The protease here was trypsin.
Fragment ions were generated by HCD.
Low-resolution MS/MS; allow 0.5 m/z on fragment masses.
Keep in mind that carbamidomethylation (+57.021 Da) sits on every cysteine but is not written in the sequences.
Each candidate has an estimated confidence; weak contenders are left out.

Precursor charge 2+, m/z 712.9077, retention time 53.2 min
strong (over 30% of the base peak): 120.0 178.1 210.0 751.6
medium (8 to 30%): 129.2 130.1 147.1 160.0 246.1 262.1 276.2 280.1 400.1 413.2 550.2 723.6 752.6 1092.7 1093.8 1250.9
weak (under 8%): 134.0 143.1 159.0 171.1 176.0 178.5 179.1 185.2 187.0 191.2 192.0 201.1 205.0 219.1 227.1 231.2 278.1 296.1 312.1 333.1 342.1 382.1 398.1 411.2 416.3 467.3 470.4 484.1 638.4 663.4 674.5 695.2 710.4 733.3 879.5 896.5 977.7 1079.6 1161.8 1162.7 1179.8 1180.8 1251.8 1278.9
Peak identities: 147.1 is y1 +K | 246.1 is y2 +V | 674.5 is y6 | 201.1 is b2 +LS | 470.4 is b4 +LR | 638.4 is b6 +PA | 751.6 is b7 +L | 977.7 is b9 +PE | 1092.7 is b10 +D | 1179.8 is b11 +S | 1278.9 is b12 +V | 129.2 is y1-18 | 130.1 is y1-17 | 1161.8 is b11-18 | 723.6 is a7 | 1250.9 is a12 | 752.6 is b7 M+1 | 1093.8 is b10 M+1 | 1180.8 is b11 M+1
Matches:
  LSLRPALPEDSVK (confident)
Mods: none; Error: -1.8 ppm; Cleavages seen: 8 of 12; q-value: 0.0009; Measured neutral mass: 1423.801 Da; Stretches of unproven order: L1-S2, L3-R4, P5-A6, P8-E9